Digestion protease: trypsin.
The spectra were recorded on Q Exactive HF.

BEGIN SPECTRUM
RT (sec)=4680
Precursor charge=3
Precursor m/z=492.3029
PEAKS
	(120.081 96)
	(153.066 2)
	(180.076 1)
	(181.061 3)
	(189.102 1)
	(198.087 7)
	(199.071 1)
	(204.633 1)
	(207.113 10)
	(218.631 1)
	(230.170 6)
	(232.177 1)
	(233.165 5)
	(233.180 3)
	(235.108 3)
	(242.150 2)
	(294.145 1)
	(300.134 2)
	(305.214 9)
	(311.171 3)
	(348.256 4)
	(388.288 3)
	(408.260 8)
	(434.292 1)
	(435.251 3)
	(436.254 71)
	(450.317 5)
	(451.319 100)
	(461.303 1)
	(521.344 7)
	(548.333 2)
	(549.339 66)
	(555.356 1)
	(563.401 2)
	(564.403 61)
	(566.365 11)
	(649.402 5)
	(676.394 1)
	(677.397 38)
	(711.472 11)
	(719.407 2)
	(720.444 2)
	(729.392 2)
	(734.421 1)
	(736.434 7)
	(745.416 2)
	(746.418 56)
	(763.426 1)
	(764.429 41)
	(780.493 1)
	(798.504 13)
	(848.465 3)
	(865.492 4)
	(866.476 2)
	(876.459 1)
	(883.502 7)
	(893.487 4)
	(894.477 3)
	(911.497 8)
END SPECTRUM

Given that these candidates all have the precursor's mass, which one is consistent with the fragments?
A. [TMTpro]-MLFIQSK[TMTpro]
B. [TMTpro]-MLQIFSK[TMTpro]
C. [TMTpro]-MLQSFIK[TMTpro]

Best fit: C
b and y ions with a match: 3 for A, 5 for B and 9 for C.

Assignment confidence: near certain
Assignments: 120.08 (imm(F)), 207.11 (internal SF-CO), 235.11 (internal SF), 242.15 (internal LQ), 305.21 (whole tag), 408.26 (a1), 434.29 (y1-NH3), 436.25 (b1), 451.32 (y1), 521.34 (a2), 549.34 (b2), 564.40 (y2), 649.40 (a3), 677.40 (b3), 711.47 (y3), 736.43 (a4), 746.42 (b4-H2O), 764.43 (b4), 780.49 (y4-H2O), 798.50 (y4), 883.50 (a5), 893.49 (b5-H2O), 894.48 (b5-NH3), 911.50 (b5)